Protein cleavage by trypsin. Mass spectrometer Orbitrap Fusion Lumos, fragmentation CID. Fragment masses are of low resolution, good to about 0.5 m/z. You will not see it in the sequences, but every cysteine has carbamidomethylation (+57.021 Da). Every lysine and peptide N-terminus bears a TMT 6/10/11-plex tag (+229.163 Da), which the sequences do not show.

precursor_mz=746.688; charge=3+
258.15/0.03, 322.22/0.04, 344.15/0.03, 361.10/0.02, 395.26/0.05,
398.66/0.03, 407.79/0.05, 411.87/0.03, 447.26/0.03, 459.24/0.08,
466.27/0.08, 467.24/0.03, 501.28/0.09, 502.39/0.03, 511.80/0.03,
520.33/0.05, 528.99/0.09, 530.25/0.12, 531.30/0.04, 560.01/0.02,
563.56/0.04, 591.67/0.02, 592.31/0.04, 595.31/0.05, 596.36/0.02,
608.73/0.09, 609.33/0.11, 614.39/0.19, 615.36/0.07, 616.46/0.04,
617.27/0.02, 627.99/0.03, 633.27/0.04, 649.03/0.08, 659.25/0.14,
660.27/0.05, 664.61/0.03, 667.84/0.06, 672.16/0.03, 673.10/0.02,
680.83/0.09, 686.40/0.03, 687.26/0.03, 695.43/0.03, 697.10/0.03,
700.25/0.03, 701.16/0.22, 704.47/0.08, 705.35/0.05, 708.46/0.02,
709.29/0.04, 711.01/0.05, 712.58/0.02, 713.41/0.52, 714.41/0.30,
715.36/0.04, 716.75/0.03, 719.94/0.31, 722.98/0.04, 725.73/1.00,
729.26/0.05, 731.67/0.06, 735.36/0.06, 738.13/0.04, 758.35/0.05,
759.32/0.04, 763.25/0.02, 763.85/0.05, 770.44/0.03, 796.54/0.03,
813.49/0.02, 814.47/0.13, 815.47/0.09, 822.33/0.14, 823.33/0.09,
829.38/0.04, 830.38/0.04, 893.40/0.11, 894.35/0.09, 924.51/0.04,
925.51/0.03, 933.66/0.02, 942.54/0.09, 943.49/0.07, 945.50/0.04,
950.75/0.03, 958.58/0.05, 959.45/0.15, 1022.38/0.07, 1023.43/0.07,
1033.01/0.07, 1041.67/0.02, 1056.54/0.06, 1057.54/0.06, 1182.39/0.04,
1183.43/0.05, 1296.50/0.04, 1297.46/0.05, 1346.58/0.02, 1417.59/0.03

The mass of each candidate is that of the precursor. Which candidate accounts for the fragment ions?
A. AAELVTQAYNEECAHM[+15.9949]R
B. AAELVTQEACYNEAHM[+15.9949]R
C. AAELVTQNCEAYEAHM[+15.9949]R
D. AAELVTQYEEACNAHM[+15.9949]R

Best fit: C

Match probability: 0.99
Ion assignments: 322.22 = y_2 | 459.24 = y_3 | 501.28 = b_3 | 502.39 = b_3 iso1 | 511.80 = y_8++ | 528.99 = b_8++ | 530.25 = y_4 | 531.30 = y_4 iso1 | 608.73 = b_9++ | 614.39 = b_4 | 615.36 = b_4 iso1 | 649.03 = y_10++ | 659.25 = y_5 | 660.27 = y_5 iso1 | 695.43 = b_5-H2O | 713.41 = b_5 | 714.41 = b_5 iso1 | 814.47 = b_6 | 815.47 = b_6 iso1 | 822.33 = y_6 | 823.33 = y_6 iso1 | 893.40 = y_7 | 924.51 = b_7-H2O | 942.54 = b_7 | 943.49 = b_7 iso1 | 959.45 = b_15++ | 1022.38 = y_8 | 1056.54 = b_8 | 1182.39 = y_9 | 1296.50 = y_10